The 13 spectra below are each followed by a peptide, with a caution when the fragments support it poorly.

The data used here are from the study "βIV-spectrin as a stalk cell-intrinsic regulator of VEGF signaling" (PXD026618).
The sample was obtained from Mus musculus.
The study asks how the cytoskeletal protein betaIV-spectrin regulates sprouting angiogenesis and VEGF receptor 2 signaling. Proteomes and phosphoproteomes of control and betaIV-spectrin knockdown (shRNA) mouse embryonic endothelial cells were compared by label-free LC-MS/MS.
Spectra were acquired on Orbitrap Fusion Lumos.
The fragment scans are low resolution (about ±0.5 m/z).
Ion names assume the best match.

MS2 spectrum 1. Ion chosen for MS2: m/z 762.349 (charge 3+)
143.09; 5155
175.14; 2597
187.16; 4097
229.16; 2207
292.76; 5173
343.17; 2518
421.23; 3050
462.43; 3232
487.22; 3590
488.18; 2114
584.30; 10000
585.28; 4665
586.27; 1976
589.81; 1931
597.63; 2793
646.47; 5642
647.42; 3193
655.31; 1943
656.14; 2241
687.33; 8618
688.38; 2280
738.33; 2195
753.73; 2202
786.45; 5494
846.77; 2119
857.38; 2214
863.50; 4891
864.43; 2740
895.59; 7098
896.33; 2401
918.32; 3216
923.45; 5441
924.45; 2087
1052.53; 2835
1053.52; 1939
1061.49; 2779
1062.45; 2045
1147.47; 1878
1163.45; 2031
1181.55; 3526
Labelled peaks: no ion series assigned
Match: unassigned

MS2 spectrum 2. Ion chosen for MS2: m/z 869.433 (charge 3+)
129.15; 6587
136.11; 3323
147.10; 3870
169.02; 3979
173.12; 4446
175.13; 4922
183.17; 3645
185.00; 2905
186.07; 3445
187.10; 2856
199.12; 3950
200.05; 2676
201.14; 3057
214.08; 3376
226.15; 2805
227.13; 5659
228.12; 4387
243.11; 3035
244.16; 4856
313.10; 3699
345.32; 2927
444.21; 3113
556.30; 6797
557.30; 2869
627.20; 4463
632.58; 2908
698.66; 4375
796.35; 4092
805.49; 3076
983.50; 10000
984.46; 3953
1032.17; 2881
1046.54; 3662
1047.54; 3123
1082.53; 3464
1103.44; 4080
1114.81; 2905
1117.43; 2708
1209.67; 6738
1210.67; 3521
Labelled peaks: 147.10 (y1+), 556.30 (y5+), 983.50 (y10+), 1209.67 (y12+), 129.15 (y1-H2O+), 1103.44 (b11-H3PO4+), 1082.53 (b22-H3PO4++), 557.30 (y5+ M+1), 984.46 (y10+ M+1), 1210.67 (y12+ M+1)
Match: KTVSFS(+79.97)AAEEAPVPEPSTAAPLQAK (prob. 70%) / KTVS(+79.97)FSAAEEAPVPEPSTAAPLQAK (prob. 20%) / KT(+79.97)VSFSAAEEAPVPEPSTAAPLQAK (prob. 10%)
Positional isomers that this scan does not fully resolve.

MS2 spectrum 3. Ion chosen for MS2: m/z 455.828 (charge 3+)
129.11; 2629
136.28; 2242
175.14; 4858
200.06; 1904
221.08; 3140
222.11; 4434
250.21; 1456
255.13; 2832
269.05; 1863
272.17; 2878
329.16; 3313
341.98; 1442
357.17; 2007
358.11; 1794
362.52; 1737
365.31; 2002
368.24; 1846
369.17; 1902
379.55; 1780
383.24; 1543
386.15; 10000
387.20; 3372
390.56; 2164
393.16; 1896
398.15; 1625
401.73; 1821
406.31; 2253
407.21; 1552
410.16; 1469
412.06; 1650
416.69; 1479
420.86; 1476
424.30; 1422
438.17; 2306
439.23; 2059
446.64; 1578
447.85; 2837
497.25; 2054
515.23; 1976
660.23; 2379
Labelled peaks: 175.14 (y1+), 272.17 (y2+), 329.16 (y3+), 386.15 (y4+), 515.23 (y5+), 200.06 (b2+), 255.13 (y2-NH3+), 497.25 (y5-H2O+), 269.05 (b3-H3PO4+), 387.20 (y4+ M+1)
Match: KAS(+79.97)SS(+79.97)DDEGGPR (prob. 35%) / KAS(+79.97)S(+79.97)SDDEGGPR (prob. 35%) / KASS(+79.97)S(+79.97)DDEGGPR (prob. 30%)
Positional isomers that this scan does not fully resolve.

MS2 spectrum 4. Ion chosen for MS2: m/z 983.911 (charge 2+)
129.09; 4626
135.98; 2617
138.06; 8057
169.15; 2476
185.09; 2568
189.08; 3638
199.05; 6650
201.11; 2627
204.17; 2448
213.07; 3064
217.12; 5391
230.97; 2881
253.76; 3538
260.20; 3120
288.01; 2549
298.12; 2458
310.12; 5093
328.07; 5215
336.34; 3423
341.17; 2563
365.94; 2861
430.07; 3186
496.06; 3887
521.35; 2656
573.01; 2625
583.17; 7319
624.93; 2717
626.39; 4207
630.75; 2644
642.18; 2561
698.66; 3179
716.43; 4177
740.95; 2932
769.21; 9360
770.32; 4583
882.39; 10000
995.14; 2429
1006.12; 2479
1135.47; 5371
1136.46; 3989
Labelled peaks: 310.12 (y2+), 496.06 (y4+), 583.17 (y5+), 769.21 (y7+), 882.39 (y8+), 217.12 (b2+), 129.09 (y1-H2O+), 1135.47 (y11-H3PO4+), 199.05 (b2-H2O+), 328.07 (b3-H2O+), 189.08 (a2+), 135.98 (imm(Y)), 770.32 (y7+ M+1), 1136.46 (y11-H3PO4+ M+1)
Match: DTETGTEAS(+79.97)ILGESGEYK (prob. 60%) / DTETGT(+79.97)EASILGESGEYK (prob. 20%) / DTET(+79.97)GTEASILGESGEYK (prob. 5%)
Positional isomers that this scan does not fully resolve.

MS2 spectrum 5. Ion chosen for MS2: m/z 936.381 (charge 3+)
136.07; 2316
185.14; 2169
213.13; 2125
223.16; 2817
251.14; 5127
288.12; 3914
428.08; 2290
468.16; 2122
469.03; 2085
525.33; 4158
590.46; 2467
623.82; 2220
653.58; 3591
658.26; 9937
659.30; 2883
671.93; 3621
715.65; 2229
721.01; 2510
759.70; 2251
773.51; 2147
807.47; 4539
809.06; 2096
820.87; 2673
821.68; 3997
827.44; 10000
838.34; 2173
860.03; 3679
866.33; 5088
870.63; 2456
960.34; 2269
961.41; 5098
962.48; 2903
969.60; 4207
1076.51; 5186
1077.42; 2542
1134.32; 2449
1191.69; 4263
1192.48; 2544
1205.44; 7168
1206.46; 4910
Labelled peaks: no ion series assigned
Match: no peptide assigned

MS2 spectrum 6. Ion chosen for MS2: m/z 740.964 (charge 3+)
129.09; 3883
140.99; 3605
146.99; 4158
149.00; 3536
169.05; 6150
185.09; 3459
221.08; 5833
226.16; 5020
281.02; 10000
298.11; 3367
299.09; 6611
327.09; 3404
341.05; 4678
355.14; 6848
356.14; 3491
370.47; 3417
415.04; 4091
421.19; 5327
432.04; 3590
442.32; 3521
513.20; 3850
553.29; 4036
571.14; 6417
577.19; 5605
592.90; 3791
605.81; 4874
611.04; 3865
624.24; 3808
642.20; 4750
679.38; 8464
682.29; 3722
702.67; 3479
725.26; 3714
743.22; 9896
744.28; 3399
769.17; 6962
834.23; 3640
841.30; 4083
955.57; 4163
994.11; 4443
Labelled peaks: 146.99 (y1+), 553.29 (y4+), 682.29 (y5+), 605.81 (b11++), 834.23 (b16++), 129.09 (y1-H2O+), 226.16 (y2-H2O+)
Match: TEENVSDGS(+79.97)PNAGTVEQT(+79.97)PK picked at isotope +1 (prob. 60%) / TEENVS(+79.97)DGSPNAGTVEQT(+79.97)PK picked at isotope +1 (prob. 25%) / T(+79.97)EENVSDGSPNAGTVEQT(+79.97)PK picked at isotope +1 (prob. 5%)
Positional isomers that this scan does not fully resolve.

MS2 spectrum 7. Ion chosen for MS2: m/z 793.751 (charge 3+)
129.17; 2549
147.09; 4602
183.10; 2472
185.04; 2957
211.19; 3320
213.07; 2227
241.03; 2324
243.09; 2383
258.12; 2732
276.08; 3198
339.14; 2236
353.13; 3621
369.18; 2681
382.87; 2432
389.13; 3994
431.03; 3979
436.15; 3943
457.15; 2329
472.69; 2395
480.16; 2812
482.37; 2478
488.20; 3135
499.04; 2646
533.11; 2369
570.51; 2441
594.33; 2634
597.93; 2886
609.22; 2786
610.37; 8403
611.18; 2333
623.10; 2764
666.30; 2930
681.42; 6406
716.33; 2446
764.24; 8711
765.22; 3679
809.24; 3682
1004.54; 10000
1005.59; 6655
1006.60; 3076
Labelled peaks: no ion series assigned
Match: no confident match

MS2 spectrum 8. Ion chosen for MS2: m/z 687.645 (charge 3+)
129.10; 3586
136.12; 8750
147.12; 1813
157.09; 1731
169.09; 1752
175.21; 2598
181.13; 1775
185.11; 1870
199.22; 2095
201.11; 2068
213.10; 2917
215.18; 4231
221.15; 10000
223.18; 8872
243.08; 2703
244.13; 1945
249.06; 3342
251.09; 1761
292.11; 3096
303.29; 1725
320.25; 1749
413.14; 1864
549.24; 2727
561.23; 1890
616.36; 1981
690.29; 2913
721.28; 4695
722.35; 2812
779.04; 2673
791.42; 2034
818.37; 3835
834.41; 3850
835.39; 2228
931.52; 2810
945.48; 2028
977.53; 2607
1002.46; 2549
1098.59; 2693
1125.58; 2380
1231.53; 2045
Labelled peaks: 175.21 (y1+), 303.29 (y2+), 561.23 (y4+), 690.29 (y5+), 818.37 (y6+), 931.52 (y7+), 1002.46 (y8+), 1231.53 (y10+), 616.36 (y10++), 779.04 (y13++), 251.09 (b2+), 157.09 (y1-H2O+), 320.25 (b3-H2O+), 223.18 (a2+), 136.12 (imm(Y))
Match: SYSS(+79.97)PDITQALQEEEKR (prob. 65%) / SYS(+79.97)SPDITQALQEEEKR (prob. 30%)
Positional isomers that this scan does not fully resolve.

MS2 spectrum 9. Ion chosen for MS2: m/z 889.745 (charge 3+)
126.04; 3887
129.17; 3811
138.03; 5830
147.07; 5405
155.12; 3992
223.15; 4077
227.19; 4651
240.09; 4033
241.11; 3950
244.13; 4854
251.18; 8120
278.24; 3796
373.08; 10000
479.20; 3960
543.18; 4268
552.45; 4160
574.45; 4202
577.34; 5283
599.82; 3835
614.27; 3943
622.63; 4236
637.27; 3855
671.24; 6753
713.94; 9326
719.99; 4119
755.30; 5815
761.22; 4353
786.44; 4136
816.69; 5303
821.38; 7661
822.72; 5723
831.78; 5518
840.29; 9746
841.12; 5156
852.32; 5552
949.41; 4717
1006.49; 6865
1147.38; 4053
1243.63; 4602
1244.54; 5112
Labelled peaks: 147.07 (y1+), 373.08 (y3+), 543.18 (y5+), 755.30 (y7+), 852.32 (y8+), 949.41 (y9+), 1006.49 (y10+), 251.18 (b2+), 126.04 (b2++), 227.19 (b4++), 831.78 (b15++), 821.38 (b8-H3PO4+), 223.15 (a2+)
Match: HLTTVEGT(+79.97)PGTTEQEGPPPDGLPEK (prob. 45%) / HLT(+79.97)TVEGTPGTTEQEGPPPDGLPEK (prob. 25%) / HLTT(+79.97)VEGTPGTTEQEGPPPDGLPEK (prob. 15%) / HLTTVEGTPGT(+79.97)TEQEGPPPDGLPEK (prob. 5%)
Positional isomers that this scan does not fully resolve.

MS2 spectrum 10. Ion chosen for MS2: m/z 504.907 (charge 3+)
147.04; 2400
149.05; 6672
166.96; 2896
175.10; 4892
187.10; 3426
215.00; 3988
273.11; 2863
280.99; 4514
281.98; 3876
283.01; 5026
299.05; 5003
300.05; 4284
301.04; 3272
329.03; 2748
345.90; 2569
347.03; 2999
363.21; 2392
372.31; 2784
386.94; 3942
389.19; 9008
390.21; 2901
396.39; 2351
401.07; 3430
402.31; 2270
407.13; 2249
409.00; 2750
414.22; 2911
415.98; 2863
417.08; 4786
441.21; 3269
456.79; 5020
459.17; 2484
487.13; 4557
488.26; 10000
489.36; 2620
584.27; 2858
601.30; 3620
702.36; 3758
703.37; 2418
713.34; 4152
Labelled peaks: 175.10 (y1+), 389.19 (y3+), 488.26 (y4+), 601.30 (y5+), 702.36 (y6+), 414.22 (b3+), 456.79 (b7++), 273.11 (y2-NH3+), 713.34 (b6-H3PO4+), 584.27 (b5-H3PO4+ or y5-NH3+), 390.21 (y3+ M+1), 489.36 (y4+ M+1)
Match: RQES(+79.97)TETLVVDR (prob. 75%) / RQEST(+79.97)ETLVVDR (prob. 20%)
Positional isomers that this scan does not fully resolve.

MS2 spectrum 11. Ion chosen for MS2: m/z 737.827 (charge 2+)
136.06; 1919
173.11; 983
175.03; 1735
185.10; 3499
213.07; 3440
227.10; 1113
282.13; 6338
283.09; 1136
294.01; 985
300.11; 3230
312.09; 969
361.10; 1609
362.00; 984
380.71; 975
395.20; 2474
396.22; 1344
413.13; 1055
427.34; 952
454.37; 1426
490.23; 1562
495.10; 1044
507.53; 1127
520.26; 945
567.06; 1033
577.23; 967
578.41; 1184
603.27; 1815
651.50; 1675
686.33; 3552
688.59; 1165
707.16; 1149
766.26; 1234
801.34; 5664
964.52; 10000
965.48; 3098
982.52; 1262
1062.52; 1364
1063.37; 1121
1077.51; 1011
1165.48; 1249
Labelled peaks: 175.03 (y1+), 361.10 (y3+), 490.23 (y4+), 603.27 (y5+), 1062.52 (y8+), 213.07 (b2+), 300.11 (b3+), 413.13 (b4+), 686.33 (y6-H3PO4+), 766.26 (y6-H2O+), 801.34 (y7-H3PO4+), 964.52 (y8-H3PO4+), 1077.51 (y9-H3PO4+), 282.13 (b3-H2O+), 395.20 (b4-H2O+), 185.10 (a2+), 136.06 (imm(Y)), 965.48 (y8-H3PO4+ M+1), 1063.37 (y8+ M+1)
Match: DPSIYDT(+79.97)LESVR (prob. 99%)

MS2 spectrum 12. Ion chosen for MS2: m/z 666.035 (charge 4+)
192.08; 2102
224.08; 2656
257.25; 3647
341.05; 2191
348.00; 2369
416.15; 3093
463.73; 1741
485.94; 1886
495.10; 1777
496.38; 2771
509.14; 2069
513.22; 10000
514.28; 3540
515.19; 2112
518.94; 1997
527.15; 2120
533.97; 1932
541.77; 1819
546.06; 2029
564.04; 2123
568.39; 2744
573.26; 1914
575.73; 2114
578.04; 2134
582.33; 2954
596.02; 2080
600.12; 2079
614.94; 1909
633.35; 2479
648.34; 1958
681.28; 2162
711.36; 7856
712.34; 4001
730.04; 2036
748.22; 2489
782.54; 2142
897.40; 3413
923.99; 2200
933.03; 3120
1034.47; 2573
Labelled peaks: no ion series assigned
Match: unidentified

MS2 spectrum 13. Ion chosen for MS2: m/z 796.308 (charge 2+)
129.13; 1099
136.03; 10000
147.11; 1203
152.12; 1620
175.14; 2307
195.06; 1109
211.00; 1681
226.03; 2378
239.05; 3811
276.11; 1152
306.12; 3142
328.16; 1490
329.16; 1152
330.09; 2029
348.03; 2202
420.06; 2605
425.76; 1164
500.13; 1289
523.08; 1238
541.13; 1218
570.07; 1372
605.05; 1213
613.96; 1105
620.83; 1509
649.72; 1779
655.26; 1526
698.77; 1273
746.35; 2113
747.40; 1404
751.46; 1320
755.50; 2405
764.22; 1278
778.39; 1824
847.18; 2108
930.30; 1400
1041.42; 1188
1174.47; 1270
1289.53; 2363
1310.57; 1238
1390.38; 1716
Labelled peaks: no ion series assigned
Match: unassigned